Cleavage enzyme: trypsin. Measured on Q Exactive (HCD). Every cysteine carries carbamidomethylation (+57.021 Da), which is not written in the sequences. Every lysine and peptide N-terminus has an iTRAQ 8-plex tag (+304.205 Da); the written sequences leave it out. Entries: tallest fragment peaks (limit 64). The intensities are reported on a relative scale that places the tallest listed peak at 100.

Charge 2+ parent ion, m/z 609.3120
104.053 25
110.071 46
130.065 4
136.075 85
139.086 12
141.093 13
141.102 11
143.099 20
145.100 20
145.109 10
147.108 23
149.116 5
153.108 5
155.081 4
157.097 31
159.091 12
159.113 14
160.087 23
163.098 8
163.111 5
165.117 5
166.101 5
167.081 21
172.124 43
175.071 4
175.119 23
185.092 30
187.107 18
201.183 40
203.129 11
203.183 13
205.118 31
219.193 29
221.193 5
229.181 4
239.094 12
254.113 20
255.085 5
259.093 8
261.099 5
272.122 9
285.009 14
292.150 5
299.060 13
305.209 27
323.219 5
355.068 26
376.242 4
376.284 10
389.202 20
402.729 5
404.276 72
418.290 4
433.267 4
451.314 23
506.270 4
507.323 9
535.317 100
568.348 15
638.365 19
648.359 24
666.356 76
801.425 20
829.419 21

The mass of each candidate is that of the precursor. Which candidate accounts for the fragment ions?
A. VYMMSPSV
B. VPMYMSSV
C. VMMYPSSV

C - VMMYPSSV.

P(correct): 0.98
Peak labels: 205.118 -> y2, 292.150 -> y3, 389.202 -> y4, 404.276 -> b1, 535.317 -> b2, 666.356 -> b3, 829.419 -> b4, 187.107 -> y2-H2O, 648.359 -> b3-H2O, 376.284 -> a1, 507.323 -> a2, 638.365 -> a3, 801.425 -> a4, 157.097 -> PS-CO internal, 167.081 -> PS-H2O internal, 175.071 -> SS internal, 185.092 -> PS internal, 254.113 -> PSS-H2O internal, 272.122 -> PSS internal, 104.053 -> imm(M), 136.075 -> imm(Y), 305.209 -> whole tag